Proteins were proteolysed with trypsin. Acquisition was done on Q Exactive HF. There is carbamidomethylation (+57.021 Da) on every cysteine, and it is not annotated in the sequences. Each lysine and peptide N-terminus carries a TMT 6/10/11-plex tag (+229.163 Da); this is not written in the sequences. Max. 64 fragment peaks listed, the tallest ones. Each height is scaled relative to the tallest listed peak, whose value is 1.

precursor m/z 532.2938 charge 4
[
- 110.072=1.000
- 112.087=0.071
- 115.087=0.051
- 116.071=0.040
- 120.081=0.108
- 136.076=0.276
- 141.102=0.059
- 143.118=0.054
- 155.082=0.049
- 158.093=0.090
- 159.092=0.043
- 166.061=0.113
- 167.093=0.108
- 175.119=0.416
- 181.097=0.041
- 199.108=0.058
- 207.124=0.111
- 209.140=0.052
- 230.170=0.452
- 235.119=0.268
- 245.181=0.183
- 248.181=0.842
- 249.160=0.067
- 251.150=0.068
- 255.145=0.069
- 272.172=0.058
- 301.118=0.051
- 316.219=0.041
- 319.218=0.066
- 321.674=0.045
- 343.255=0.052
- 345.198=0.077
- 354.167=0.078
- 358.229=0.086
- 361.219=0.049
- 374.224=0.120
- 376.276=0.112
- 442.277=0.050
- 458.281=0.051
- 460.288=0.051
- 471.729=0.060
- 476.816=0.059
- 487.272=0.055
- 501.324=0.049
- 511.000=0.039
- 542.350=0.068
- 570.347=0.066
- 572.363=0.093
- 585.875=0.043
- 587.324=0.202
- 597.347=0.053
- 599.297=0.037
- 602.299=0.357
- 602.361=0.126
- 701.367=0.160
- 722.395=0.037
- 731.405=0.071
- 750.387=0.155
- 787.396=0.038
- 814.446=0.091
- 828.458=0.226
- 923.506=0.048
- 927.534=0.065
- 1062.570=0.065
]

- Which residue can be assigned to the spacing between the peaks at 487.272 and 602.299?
  The gap equals 115.027 and corresponds to aspartate (D), which has a residue mass of 115.027.

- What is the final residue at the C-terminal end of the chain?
  R, that is, arginine.

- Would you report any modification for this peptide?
  None.

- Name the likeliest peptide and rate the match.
    QEDVLLHPHPEGTGLVR, high

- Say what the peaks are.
  m/z 175.12: y1
m/z 602.36: y6
m/z 731.41: y7
m/z 828.46: y8
m/z 1062.57: y10
m/z 358.23: b1
m/z 487.27: b2
m/z 602.30: b3
m/z 701.37: b4
m/z 814.45: b5
m/z 927.53: b6
m/z 158.09: y1-NH3
m/z 110.07: immonium H
m/z 112.09: immonium R-NH3
m/z 230.17: intact tag